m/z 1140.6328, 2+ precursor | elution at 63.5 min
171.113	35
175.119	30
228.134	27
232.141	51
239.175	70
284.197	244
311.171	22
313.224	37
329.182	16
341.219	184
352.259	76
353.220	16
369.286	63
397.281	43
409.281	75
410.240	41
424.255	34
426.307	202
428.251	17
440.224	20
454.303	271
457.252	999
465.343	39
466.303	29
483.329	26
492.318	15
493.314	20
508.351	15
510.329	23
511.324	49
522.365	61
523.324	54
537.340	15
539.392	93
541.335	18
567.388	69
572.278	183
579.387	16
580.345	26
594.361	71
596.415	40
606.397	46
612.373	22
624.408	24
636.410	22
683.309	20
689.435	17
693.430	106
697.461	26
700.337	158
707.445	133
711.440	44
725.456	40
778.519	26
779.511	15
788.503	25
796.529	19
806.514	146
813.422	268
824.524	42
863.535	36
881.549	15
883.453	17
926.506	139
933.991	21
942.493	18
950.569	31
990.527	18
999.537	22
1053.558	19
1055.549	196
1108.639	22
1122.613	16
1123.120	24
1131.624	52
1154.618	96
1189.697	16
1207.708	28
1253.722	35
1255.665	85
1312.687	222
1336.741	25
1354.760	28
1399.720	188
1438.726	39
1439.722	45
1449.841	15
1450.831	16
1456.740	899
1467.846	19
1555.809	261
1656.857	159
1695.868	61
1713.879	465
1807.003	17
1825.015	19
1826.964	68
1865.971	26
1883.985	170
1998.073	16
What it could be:
1) IGLLGLGTVGSGTVEILQDPQGR	99%
Mods: none | Explained intensity: 83% | Cleavages seen: 20 of 22 | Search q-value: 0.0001 | Species: Synechocystis sp. | Neutral mass: 2279.251 Da
Fragment ions:
457.252  y4
1456.740  y14
1713.879  y17
454.303  b5
813.422  y7
1555.809  y15
284.197  b3
1312.687  y12
426.307  a5
1055.549  y9
1399.720  y13
341.219  int GLLG
572.278  y5
1883.985  y19
1656.857  y16
700.337  y6
806.514  b9-H2O
926.506  y8
707.445  b8-H2O
1154.618  y10
539.392  a6
1255.665  y11
567.388  b6
1826.964  y18
369.286  a4
1695.868  y17-H2O
1131.624  prec-H2O++
232.141  y2
606.397  b7-H2O
1439.722  y14-NH3
397.281  b4
824.524  b9
725.456  b8
596.415  a7
1438.726  y14-H2O
863.535  b10-H2O
171.113  b2
950.569  b11-H2O
175.119  y1
1207.708  b14-H2O
1354.760  b15
228.134  int GLG
1865.971  y19-H2O
697.461  a8
1336.741  b15-H2O
624.408  b7
1108.639  b13-H2O
683.309  y6-NH3
440.224  y4-NH3
796.529  a9
1467.846  b16
990.527  y20-NH3++
942.493  y19++
329.182  int GLGT
881.549  b10
1449.841  b16-H2O

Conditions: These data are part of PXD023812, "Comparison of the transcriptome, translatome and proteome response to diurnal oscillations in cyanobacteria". The analysed material came from Synechocystis sp. PCC 6803 substr. GT-I. Sample details: strain: PCC 6803 substrain GT-I; material: cells; medium: BG-11; setting: turbidostat photobioreactor, artificial day-night light regime, 7% CO2. The enzyme used for digestion was trypsin. Run on Q Exactive HF, fragmented with HCD.